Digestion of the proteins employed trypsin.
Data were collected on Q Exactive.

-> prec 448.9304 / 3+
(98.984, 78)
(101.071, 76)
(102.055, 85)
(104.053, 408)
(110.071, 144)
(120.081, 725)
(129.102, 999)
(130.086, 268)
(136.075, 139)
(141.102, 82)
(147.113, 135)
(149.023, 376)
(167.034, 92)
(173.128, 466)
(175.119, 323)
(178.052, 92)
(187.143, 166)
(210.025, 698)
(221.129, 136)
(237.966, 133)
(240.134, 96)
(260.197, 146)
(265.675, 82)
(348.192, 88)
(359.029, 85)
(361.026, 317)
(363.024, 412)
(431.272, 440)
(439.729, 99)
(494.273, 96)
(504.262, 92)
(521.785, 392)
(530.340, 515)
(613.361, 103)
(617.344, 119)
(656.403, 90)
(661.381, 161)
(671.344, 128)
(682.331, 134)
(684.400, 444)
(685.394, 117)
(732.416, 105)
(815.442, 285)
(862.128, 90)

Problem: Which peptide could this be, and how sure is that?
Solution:
#1 IRELTAMVQKR (confidence 0.99)

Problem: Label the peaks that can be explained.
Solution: 530.340 y4 | 684.400 b6 | 431.272 y3 | 104.053 imm(M) | 521.785 b9(2+) | 175.119 y1 | 815.442 b7 | 661.381 y5 | 732.416 y6 | 613.361 b5 | 656.403 a6 | 102.055 imm(E) | 265.675 y4(2+) | 101.071 imm(Q)

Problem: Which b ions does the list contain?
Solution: b5, b6, b7 and b9.

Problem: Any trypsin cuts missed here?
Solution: Yes; the enzyme missed 2, after R2 and K10.